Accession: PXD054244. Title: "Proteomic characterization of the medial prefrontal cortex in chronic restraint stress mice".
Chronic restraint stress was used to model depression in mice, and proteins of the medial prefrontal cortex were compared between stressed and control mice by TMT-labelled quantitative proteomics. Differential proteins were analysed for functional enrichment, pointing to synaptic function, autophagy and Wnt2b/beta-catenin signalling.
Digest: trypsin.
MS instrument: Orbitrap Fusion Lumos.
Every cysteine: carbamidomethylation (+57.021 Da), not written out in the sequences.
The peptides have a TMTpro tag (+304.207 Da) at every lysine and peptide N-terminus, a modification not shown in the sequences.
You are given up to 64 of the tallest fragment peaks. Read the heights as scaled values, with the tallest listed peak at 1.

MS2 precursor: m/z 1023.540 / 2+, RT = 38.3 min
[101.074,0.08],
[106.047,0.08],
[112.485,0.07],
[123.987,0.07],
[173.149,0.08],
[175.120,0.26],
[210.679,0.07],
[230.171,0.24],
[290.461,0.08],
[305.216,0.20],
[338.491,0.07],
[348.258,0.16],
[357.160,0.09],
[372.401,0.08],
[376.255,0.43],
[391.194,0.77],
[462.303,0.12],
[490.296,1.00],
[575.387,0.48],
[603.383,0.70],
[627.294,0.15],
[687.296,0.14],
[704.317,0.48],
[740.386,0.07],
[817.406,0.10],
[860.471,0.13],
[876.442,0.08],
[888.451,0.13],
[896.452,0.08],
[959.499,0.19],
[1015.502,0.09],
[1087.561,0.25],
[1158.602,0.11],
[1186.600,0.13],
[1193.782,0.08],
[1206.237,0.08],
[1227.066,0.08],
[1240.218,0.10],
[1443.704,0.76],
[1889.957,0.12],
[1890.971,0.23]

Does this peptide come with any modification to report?
Nope.

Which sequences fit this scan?
ANLPCVGAAALPTDSER
Conf.: confident

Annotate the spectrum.
ion	m/z
y1	175.120
y3	391.194
y6	704.317
y7	817.406
y8	888.451
y12	1186.600
y14	1443.704
b1	376.255
b2	490.296
b3	603.383
b5	860.471
y6-NH3	687.296
a1	348.258
a2	462.303
a3	575.387
internal PCV	357.160
whole tag	305.216